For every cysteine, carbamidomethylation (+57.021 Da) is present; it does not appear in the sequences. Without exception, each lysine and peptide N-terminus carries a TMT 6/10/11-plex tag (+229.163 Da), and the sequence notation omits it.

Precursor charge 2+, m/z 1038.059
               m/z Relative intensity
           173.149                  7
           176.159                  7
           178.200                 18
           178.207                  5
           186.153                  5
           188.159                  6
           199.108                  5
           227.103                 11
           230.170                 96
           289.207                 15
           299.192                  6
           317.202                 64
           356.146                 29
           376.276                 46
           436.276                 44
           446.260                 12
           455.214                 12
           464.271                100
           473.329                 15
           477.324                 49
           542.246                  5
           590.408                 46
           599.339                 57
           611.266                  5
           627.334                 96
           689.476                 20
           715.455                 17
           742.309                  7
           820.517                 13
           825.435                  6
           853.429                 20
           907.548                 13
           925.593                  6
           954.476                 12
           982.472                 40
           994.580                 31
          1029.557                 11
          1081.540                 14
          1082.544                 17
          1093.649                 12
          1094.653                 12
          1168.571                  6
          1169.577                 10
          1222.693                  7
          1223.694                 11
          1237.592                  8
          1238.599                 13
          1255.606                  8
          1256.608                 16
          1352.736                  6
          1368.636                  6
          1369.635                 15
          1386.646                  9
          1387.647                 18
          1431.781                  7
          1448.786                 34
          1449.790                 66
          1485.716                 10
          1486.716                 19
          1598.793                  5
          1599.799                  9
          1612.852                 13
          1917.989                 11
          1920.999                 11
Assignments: PE-CO internal = 199.108; PE internal = 227.103; intact tag = 230.170; a1 = 289.207; b1 = 317.202; PEE internal = 356.146; y1 = 376.276; a2 = 436.276; b2-H2O = 446.260; PEEV internal = 455.214; b2 = 464.271; y2 = 477.324; PEEVS internal = 542.246; y3 = 590.408; a3 = 599.339; b3 = 627.334; y4 = 689.476; y5 = 820.517; a5 = 825.435; b5 = 853.429; y6 = 907.548; a6 = 954.476; b6 = 982.472; y7 = 994.580; p-NH3^2 = 1029.557; b7 = 1081.540; b7 iso1 = 1082.544; y8 = 1093.649; y8 iso1 = 1094.653; b8 = 1168.571; y9 = 1222.693; b9-H2O = 1237.592; b9 = 1255.606; b10-H2O = 1368.636; b10 = 1386.646; y11 = 1448.786; b11 = 1485.716; b12 = 1598.793; b12 iso1 = 1599.799
Candidate peptides: {"SFYPEEVSSMVLTK": "very high"}
PTMs: only the fixed ones; Calculated monoisotopic mass: 2074.1062 Da; Protein match: Heat shock cognate 71 kDa protein (Hspa8, P63017); Residues: 113-126; Precursor neutral mass: 2074.103 Da; Order taken from the database: P4-E5

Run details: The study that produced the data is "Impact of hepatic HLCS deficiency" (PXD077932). The sample was obtained from Mus musculus. Study of how liver-specific loss of the biotin ligase Hlcs, which removes all biotin-dependent carboxylation, changes the liver proteome. Livers of 24 h fasted Hlcs floxed mice injected with eGFP (control) or iCre virus were pooled in one TMT 10-plex set and fractionated into 24 fractions. Conditions of this sample: run type: fraction series; material: liver; genotype: Hlcs floxed; time: 24 h fasted; tmt mix: eGFP-injected control and iCre-injected Hlcs liver knockout; fraction: 9. Digestion: trypsin. How were the spectra acquired? On Orbitrap Fusion Lumos, using HCD.